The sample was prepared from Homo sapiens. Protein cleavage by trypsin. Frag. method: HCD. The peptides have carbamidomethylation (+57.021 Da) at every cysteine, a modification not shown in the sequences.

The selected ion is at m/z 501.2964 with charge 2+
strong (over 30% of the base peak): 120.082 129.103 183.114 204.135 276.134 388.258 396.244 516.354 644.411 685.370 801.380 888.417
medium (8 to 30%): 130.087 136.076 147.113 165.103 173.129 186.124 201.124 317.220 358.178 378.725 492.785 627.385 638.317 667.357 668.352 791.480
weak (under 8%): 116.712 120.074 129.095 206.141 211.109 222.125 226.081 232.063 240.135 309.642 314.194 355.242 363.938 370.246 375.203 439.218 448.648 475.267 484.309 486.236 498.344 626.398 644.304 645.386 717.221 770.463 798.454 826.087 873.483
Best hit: [-17.0265]-QVFQKALGK
Confidence in the match: 0.99
Elemental formula: C47H76N12O12
Monoisotopic mass: 1000.5706 Da
Cleavages seen: 7 of 8
Protein: Protein-glutamine gamma-glutamyltransferase E (TGM3, Q08188)
Protein positions: 451-459
Observed mass: 1000.578 Da
Residues whose order the peaks leave open: Q1-V2
Interpreted peaks: imm F 120.082, y1-H2O 129.103, y1-NH3 130.087, y1 147.113, a2 183.114, y2-H2O 186.124, y2 204.135, b2 211.109, internal FQ 276.134, y6-NH3++ 314.194, y3 317.220, b3 358.178, y4-H2O 370.246, internal VFQ 375.203, y4 388.258, y7++ 396.244, internal FQKA 475.267, b4 486.236, prec-NH3++ 492.785, y5 516.354, y6-NH3 627.385, y6 644.411, b6-H2O 667.357, b6 685.370, a7 770.463, y7 791.480, b7 798.454